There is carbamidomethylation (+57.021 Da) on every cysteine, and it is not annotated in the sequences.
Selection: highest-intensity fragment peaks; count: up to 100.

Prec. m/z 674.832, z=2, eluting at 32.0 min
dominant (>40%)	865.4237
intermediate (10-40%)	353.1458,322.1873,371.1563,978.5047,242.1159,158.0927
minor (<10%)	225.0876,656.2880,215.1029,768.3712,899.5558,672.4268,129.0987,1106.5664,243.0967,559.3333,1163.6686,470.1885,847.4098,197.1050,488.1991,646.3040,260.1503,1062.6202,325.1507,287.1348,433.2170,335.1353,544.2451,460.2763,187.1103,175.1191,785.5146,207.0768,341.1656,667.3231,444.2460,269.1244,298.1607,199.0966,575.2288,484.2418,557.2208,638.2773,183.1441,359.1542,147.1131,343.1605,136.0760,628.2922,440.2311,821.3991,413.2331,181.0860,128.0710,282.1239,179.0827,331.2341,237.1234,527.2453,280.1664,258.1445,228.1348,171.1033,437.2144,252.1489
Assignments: y(1) +R (175.1191), y(2) +F (322.1873), y(3) +D (437.2144), y(5) +VM (667.3231), y(6) +T (768.3712), y(7) +P (865.4237), y(7) 2+ (433.2170), y(8) +L (978.5047), y(9) +Q (1106.5664), b(2) +(+26)-ES (243.0967), b(3) +Q (371.1563), b(4) +L (484.2418), y(1)-NH3 (158.0927), y(7)-H2O (847.4098), b(2)-H2O (225.0876), b(3)-H2O (353.1458), a(1) (128.0710), a(2) (215.1029), a(3) (343.1605), int. PTVMD (544.2451)
Sequence: (+26)-ESQLPTVMDFR
Posterior probability: 85%
Not ruled out: other, probability 15%
Modified residues: an acetaldehyde adduct on the N-terminus | Matched intensity: 64% | Bonds covered: 8 of 10 | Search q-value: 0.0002 | Protein match: Apolipoprotein B-100 (APOB, P04114) | Organism: Homo sapiens | Observed mass: 1347.649 Da

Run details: Source species: Homo sapiens. Experimental condition: material: amniotic fluid. Proteins were subjected to digestion with trypsin. Spectrometer: Orbitrap Exploris 480.